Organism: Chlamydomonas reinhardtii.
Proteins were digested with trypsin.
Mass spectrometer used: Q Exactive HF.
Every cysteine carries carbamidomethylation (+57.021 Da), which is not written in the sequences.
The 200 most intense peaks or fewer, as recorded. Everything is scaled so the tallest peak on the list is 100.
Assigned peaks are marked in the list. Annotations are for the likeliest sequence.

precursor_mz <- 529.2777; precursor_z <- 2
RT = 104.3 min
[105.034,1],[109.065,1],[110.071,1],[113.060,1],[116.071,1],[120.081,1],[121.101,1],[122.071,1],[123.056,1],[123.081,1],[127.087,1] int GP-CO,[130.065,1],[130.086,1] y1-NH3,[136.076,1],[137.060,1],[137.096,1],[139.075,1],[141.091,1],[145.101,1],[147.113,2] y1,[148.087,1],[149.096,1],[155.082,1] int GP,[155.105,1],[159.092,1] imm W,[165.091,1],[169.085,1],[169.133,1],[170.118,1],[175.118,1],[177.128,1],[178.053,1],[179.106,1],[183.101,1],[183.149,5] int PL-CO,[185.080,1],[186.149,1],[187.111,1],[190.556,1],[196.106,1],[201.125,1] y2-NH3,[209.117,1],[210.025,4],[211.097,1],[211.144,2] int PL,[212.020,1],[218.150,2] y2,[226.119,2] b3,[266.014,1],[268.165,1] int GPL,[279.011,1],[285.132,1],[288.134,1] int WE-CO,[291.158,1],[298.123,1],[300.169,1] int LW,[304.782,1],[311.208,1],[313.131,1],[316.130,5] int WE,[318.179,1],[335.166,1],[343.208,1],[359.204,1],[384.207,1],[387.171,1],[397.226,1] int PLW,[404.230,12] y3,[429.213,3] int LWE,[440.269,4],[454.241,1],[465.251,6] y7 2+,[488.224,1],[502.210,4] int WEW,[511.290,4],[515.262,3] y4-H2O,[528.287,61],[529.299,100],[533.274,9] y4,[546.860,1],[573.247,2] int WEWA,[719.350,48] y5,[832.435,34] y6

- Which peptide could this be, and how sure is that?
  AGPLWEWAK (99%)